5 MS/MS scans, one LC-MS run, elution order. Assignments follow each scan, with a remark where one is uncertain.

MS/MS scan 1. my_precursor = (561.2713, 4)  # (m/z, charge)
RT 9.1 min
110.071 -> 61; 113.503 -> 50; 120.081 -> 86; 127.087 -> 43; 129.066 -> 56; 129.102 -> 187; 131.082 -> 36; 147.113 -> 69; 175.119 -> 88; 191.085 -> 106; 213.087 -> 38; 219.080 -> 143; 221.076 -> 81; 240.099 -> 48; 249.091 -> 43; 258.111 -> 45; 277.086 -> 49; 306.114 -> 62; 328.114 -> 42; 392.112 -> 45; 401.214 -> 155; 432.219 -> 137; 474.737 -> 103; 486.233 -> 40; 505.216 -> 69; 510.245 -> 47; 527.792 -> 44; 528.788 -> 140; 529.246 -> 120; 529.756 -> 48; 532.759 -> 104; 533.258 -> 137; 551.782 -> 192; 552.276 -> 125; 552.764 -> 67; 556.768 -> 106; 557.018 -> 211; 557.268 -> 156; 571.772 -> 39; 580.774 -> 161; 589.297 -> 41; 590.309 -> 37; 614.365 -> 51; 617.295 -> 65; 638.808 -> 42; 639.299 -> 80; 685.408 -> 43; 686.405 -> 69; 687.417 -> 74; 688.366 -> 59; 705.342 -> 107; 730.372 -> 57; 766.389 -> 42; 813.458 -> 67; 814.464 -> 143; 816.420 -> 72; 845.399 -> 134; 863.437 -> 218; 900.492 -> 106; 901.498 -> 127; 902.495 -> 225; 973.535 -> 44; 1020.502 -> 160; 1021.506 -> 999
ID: QSKPLHFEDPDDKDDVQTK [highly likely, 90%]
Molecular formula: C96H148N26O36 | Error: +0.5 ppm
Peak assignments:
110.071 -> 61 [H immonium]; 113.503 -> 50 [?]; 120.081 -> 86 [F immonium]; 127.087 -> 43 [?]; 129.066 -> 56 [?]; 129.102 -> 187 [y1-H2O+]; 131.082 -> 36 [?]; 147.113 -> 69 [y1+]; 175.119 -> 88 [?]; 191.085 -> 106 [?]; 213.087 -> 38 [?]; 219.080 -> 143 [?]; 221.076 -> 81 [?]; 240.099 -> 48 [?]; 249.091 -> 43 [?]; 258.111 -> 45 [?]; 277.086 -> 49 [?]; 306.114 -> 62 [?]; 328.114 -> 42 [int DPD]; 392.112 -> 45 [?]; 401.214 -> 155 [?]; 432.219 -> 137 [?]; 474.737 -> 103 [y8++]; 486.233 -> 40 [?]; 505.216 -> 69 [?]; 510.245 -> 47 [?]; 527.792 -> 44 [?]; 528.788 -> 140 [?]; 529.246 -> 120 [?]; 529.756 -> 48 [?]; 532.759 -> 104 [b9-H2O++]; 533.258 -> 137 [b9-NH3++]; 551.782 -> 192 [?]; 552.276 -> 125 [?]; 552.764 -> 67 [?]; 556.768 -> 106 [precursor-H2O++++]; 557.018 -> 211 [precursor-NH3++++]; 557.268 -> 156 [precursor-NH3++++ M+1]; 571.772 -> 39 [y10-H2O++]; 580.774 -> 161 [y10++]; 589.297 -> 41 [?]; 590.309 -> 37 [y5+]; 614.365 -> 51 [?]; 617.295 -> 65 [?]; 638.808 -> 42 [b11-H2O++]; 639.299 -> 80 [b11-NH3++]; 685.408 -> 43 [?]; 686.405 -> 69 [?]; 687.417 -> 74 [?]; 688.366 -> 59 [?]; 705.342 -> 107 [y6+]; 730.372 -> 57 [?]; 766.389 -> 42 [?]; 813.458 -> 67 [?]; 814.464 -> 143 [?]; 816.420 -> 72 [y7-NH3+]; 845.399 -> 134 [?]; 863.437 -> 218 [?]; 900.492 -> 106 [?]; 901.498 -> 127 [?]; 902.495 -> 225 [?]; 973.535 -> 44 [?]; 1020.502 -> 160 [?]; 1021.506 -> 999 [?]
Looks chimeric with: M(ox)ASGAASVVGPR, charge 2, m/z 559.78; its peaks: y1+ 175.119, b2+ 219.080, b3+ 306.114, y6+ 614.365, y9+ 813.458, y10+ 900.492

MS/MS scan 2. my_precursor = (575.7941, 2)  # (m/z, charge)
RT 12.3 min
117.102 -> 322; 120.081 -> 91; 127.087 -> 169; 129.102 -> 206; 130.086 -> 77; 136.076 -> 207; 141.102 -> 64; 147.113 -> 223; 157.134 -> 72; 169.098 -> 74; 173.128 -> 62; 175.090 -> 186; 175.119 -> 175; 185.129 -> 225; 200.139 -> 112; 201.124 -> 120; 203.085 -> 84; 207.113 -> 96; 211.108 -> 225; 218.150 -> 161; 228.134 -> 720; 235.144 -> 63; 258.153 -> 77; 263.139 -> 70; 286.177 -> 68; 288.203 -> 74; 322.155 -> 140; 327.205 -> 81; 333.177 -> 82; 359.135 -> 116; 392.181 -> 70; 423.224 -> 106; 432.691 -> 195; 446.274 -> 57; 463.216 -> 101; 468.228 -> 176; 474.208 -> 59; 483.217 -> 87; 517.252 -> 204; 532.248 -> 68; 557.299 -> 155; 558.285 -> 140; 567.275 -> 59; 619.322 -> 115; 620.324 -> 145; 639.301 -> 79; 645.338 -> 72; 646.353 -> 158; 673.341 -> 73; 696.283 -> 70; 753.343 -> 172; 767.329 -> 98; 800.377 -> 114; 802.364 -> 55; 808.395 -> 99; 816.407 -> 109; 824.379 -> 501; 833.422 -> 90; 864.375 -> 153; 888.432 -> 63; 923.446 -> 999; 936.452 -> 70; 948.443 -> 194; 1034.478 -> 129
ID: VQVANSEFEK [highly likely, 90%]
Molecular formula: C50H79N13O18 | Error: +6.1 ppm
Peak assignments:
117.102 -> 322 [?]; 120.081 -> 91 [F immonium]; 127.087 -> 169 [?]; 129.102 -> 206 [y1-H2O+]; 130.086 -> 77 [y1-NH3+]; 136.076 -> 207 [?]; 141.102 -> 64 [?]; 147.113 -> 223 [y1+]; 157.134 -> 72 [?]; 169.098 -> 74 [?]; 173.128 -> 62 [?]; 175.090 -> 186 [?]; 175.119 -> 175 [?]; 185.129 -> 225 [?]; 200.139 -> 112 [a2+]; 201.124 -> 120 [?]; 203.085 -> 84 [?]; 207.113 -> 96 [?]; 211.108 -> 225 [b2-NH3+]; 218.150 -> 161 [?]; 228.134 -> 720 [b2+]; 235.144 -> 63 [?]; 258.153 -> 77 [?]; 263.139 -> 70 [?]; 286.177 -> 68 [?]; 288.203 -> 74 [?]; 322.155 -> 140 [?]; 327.205 -> 81 [b3+]; 333.177 -> 82 [?]; 359.135 -> 116 [?]; 392.181 -> 70 [?]; 423.224 -> 106 [y3+]; 432.691 -> 195 [?]; 446.274 -> 57 [?]; 463.216 -> 101 [?]; 468.228 -> 176 [?]; 474.208 -> 59 [?]; 483.217 -> 87 [?]; 517.252 -> 204 [y9-H2O++]; 532.248 -> 68 [?]; 557.299 -> 155 [?]; 558.285 -> 140 [?]; 567.275 -> 59 [precursor-NH3++]; 619.322 -> 115 [?]; 620.324 -> 145 [?]; 639.301 -> 79 [y5+]; 645.338 -> 72 [?]; 646.353 -> 158 [?]; 673.341 -> 73 [?]; 696.283 -> 70 [?]; 753.343 -> 172 [y6+]; 767.329 -> 98 [?]; 800.377 -> 114 [?]; 802.364 -> 55 [?]; 808.395 -> 99 [?]; 816.407 -> 109 [?]; 824.379 -> 501 [y7+]; 833.422 -> 90 [?]; 864.375 -> 153 [?]; 888.432 -> 63 [?]; 923.446 -> 999 [y8+]; 936.452 -> 70 [?]; 948.443 -> 194 [?]; 1034.478 -> 129 [y9-NH3+]

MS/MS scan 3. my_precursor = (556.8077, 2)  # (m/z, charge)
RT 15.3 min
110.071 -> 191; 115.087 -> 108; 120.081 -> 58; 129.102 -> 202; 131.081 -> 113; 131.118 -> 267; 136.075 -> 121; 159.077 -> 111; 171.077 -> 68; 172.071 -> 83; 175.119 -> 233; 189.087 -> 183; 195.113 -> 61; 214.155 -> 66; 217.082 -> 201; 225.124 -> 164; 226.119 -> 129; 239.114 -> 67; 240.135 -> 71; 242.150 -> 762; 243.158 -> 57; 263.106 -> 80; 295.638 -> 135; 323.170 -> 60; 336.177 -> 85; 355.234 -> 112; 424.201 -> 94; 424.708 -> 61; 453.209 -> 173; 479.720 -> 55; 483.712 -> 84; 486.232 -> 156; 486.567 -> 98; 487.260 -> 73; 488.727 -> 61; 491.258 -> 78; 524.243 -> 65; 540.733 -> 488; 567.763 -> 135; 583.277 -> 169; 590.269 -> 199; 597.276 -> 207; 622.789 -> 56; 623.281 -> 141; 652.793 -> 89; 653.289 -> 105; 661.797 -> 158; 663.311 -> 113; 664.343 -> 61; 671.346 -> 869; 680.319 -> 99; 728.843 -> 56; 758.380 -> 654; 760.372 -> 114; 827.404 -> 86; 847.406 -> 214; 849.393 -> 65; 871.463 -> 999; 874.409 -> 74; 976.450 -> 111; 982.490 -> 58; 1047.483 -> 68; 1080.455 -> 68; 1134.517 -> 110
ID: LQLSPSPSQR [almost certain, 99%]
Molecular formula: C47H81N15O16 | Error: +2.0 ppm
Peak assignments:
110.071 -> 191 [?]; 115.087 -> 108 [?]; 120.081 -> 58 [?]; 129.102 -> 202 [?]; 131.081 -> 113 [?]; 131.118 -> 267 [?]; 136.075 -> 121 [?]; 159.077 -> 111 [?]; 171.077 -> 68 [?]; 172.071 -> 83 [?]; 175.119 -> 233 [y1+]; 189.087 -> 183 [?]; 195.113 -> 61 [?]; 214.155 -> 66 [a2+]; 217.082 -> 201 [?]; 225.124 -> 164 [b2-NH3+]; 226.119 -> 129 [?]; 239.114 -> 67 [?]; 240.135 -> 71 [?]; 242.150 -> 762 [b2+]; 243.158 -> 57 [?]; 263.106 -> 80 [?]; 295.638 -> 135 [?]; 323.170 -> 60 [?]; 336.177 -> 85 [y6++]; 355.234 -> 112 [b3+]; 424.201 -> 94 [?]; 424.708 -> 61 [?]; 453.209 -> 173 [?]; 479.720 -> 55 [?]; 483.712 -> 84 [?]; 486.232 -> 156 [?]; 486.567 -> 98 [?]; 487.260 -> 73 [y4+]; 488.727 -> 61 [?]; 491.258 -> 78 [y9-H2O++]; 524.243 -> 65 [?]; 540.733 -> 488 [?]; 567.763 -> 135 [?]; 583.277 -> 169 [?]; 590.269 -> 199 [?]; 597.276 -> 207 [?]; 622.789 -> 56 [?]; 623.281 -> 141 [?]; 652.793 -> 89 [?]; 653.289 -> 105 [?]; 661.797 -> 158 [?]; 663.311 -> 113 [?]; 664.343 -> 61 [?]; 671.346 -> 869 [y6+]; 680.319 -> 99 [?]; 728.843 -> 56 [?]; 758.380 -> 654 [y7+]; 760.372 -> 114 [?]; 827.404 -> 86 [?]; 847.406 -> 214 [?]; 849.393 -> 65 [?]; 871.463 -> 999 [y8+]; 874.409 -> 74 [?]; 976.450 -> 111 [?]; 982.490 -> 58 [y9-NH3+]; 1047.483 -> 68 [?]; 1080.455 -> 68 [?]; 1134.517 -> 110 [?]
Looks chimeric with: SEEKPHEENLEPPQSAESGLHYDR, charge 5, m/z 556.46; its peaks: b2+ 217.082, y3+ 453.209, y4+ 590.269, y6+ 760.372, y7+ 847.406, y8+ 976.450, y9+ 1047.483, b9+ 1080.455, y10+ 1134.517

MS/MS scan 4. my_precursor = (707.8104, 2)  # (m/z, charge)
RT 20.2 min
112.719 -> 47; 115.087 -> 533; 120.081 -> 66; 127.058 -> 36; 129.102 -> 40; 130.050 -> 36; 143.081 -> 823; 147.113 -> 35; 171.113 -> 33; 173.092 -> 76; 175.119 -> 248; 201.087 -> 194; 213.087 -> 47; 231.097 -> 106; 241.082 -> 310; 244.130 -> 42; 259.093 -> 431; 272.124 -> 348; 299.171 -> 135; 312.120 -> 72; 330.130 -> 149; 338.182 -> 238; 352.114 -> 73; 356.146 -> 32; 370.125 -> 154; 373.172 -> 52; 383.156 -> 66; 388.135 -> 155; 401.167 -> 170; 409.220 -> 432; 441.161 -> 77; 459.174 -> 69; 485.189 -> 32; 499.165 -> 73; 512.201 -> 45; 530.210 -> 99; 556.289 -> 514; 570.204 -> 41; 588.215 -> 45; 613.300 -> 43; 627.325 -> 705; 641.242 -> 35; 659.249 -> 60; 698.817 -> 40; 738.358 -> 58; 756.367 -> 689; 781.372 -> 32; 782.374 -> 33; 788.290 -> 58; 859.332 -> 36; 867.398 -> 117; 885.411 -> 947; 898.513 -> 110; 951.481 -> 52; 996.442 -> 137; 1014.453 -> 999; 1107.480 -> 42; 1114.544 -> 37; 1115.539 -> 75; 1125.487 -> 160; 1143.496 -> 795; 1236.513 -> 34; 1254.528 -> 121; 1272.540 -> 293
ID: AAEEEEEAFAYR [almost certain, 99%]
Molecular formula: C61H87N15O24 | Error: +1.0 ppm
Peak assignments:
112.719 -> 47 [?]; 115.087 -> 533 [a2+]; 120.081 -> 66 [F immonium]; 127.058 -> 36 [?]; 129.102 -> 40 [?]; 130.050 -> 36 [?]; 143.081 -> 823 [b2+]; 147.113 -> 35 [?]; 171.113 -> 33 [?]; 173.092 -> 76 [int AE-CO]; 175.119 -> 248 [y1+]; 201.087 -> 194 [int AE]; 213.087 -> 47 [?]; 231.097 -> 106 [int EE-CO]; 241.082 -> 310 [int EE-H2O]; 244.130 -> 42 [a3+]; 259.093 -> 431 [int EE]; 272.124 -> 348 [b3+]; 299.171 -> 135 [?]; 312.120 -> 72 [int AEE-H2O]; 330.130 -> 149 [int AEE]; 338.182 -> 238 [y2+]; 352.114 -> 73 [?]; 356.146 -> 32 [?]; 370.125 -> 154 [int EEE-H2O]; 373.172 -> 52 [a4+]; 383.156 -> 66 [b4-H2O+]; 388.135 -> 155 [int EEE]; 401.167 -> 170 [b4+]; 409.220 -> 432 [y3+]; 441.161 -> 77 [?]; 459.174 -> 69 [int AEEE]; 485.189 -> 32 [?]; 499.165 -> 73 [?]; 512.201 -> 45 [b5-H2O+]; 530.210 -> 99 [b5+]; 556.289 -> 514 [y4+]; 570.204 -> 41 [?]; 588.215 -> 45 [?]; 613.300 -> 43 [?]; 627.325 -> 705 [y5+]; 641.242 -> 35 [b6-H2O+]; 659.249 -> 60 [b6+]; 698.817 -> 40 [?]; 738.358 -> 58 [y6-H2O+]; 756.367 -> 689 [y6+]; 781.372 -> 32 [?]; 782.374 -> 33 [?]; 788.290 -> 58 [b7+]; 859.332 -> 36 [b8+]; 867.398 -> 117 [y7-H2O+]; 885.411 -> 947 [y7+]; 898.513 -> 110 [?]; 951.481 -> 52 [?]; 996.442 -> 137 [y8-H2O+]; 1014.453 -> 999 [y8+]; 1107.480 -> 42 [?]; 1114.544 -> 37 [?]; 1115.539 -> 75 [?]; 1125.487 -> 160 [y9-H2O+]; 1143.496 -> 795 [y9+]; 1236.513 -> 34 [?]; 1254.528 -> 121 [y10-H2O+]; 1272.540 -> 293 [y10+]

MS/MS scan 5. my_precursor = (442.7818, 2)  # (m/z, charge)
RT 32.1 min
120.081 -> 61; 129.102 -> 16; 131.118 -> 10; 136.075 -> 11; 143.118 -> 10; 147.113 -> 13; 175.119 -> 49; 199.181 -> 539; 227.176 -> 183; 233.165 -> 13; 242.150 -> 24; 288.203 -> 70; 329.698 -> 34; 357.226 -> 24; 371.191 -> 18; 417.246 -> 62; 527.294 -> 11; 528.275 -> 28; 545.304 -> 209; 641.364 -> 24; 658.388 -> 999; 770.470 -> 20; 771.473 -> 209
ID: IILQELR [more likely than not, 70%] / ILLQELR [less likely, 10%] / IIIQEIR [less likely, 10%] / LLIQELR [less likely, 10%]
Peak assignments (first sequence):
120.081 -> 61 [?]; 129.102 -> 16 [?]; 131.118 -> 10 [?]; 136.075 -> 11 [?]; 143.118 -> 10 [?]; 147.113 -> 13 [?]; 175.119 -> 49 [y1+]; 199.181 -> 539 [a2+]; 227.176 -> 183 [b2+]; 233.165 -> 13 [?]; 242.150 -> 24 [int LQ]; 288.203 -> 70 [y2+]; 329.698 -> 34 [y5++]; 357.226 -> 24 [?]; 371.191 -> 18 [int LQE]; 417.246 -> 62 [y3+]; 527.294 -> 11 [y4-H2O+]; 528.275 -> 28 [y4-NH3+]; 545.304 -> 209 [y4+]; 641.364 -> 24 [y5-NH3+]; 658.388 -> 999 [y5+]; 770.470 -> 20 [?]; 771.473 -> 209 [y6+]

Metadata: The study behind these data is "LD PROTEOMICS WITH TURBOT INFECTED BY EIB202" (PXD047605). The sample was prepared from Scophthalmus maximus. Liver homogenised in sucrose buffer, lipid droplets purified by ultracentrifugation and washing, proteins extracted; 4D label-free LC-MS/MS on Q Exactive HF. Sample details: material: liver lipid droplets; time: 48 hours post-injection; treatment: PBS injection (control). The peptides come from proteins digested with trypsin. Fragmentation was carried out by HCD, with Q Exactive HF as the instrument.